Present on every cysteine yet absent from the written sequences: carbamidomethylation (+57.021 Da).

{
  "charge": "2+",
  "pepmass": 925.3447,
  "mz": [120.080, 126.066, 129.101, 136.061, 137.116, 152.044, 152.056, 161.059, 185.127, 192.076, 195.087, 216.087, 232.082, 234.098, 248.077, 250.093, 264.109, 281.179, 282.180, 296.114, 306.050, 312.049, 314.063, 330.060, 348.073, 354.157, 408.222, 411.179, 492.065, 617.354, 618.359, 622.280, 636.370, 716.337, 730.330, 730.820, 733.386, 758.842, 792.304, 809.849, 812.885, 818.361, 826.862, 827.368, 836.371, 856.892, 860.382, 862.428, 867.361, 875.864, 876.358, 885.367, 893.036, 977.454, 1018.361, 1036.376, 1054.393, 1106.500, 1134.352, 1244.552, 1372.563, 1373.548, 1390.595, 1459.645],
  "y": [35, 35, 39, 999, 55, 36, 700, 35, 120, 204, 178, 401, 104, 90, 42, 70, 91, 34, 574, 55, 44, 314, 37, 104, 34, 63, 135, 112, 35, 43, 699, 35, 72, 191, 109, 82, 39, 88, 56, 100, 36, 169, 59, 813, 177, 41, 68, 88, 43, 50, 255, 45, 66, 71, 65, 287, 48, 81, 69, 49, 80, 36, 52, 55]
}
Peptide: HGS[Phospho]FHEDEDPIGS[Phospho]PR[Label:13C(6)15N(4)]
Confidence: firm, 99%
Mods: phosphorylation on S3, phosphorylation on S13 and a heavy SILAC label on R15 | Calculated monoisotopic mass: 1848.6745 Da | Source protein: Msx2-interacting protein (SPEN, Q96T58) | Residues: 1266-1280 | Organism: Homo sapiens | Measured neutral mass: 1848.675 Da | Residues whose order the peaks leave open: H1-G2, S3-D9, P10-S13
Fragment ions:
120.080  immonium F
185.127  y1
195.087  b2
264.109  b3-H3PO4
282.180  y2
408.222  y4-H3PO4
411.179  b4-H3PO4
618.359  y6-H3PO4
622.280  y11-H3PO4(2+)
716.337  y6
733.386  y7-H3PO4
792.304  b7-H3PO4
862.428  y8-H3PO4
876.358  parent-H3PO4(2+)
977.454  y9-H3PO4
1036.376  b9-H3PO4
1106.500  y10-H3PO4
1134.352  b9

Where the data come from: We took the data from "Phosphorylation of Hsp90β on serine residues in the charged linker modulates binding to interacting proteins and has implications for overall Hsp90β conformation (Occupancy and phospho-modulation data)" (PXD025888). organism=Homo sapiens. The spectra were recorded on Orbitrap Fusion.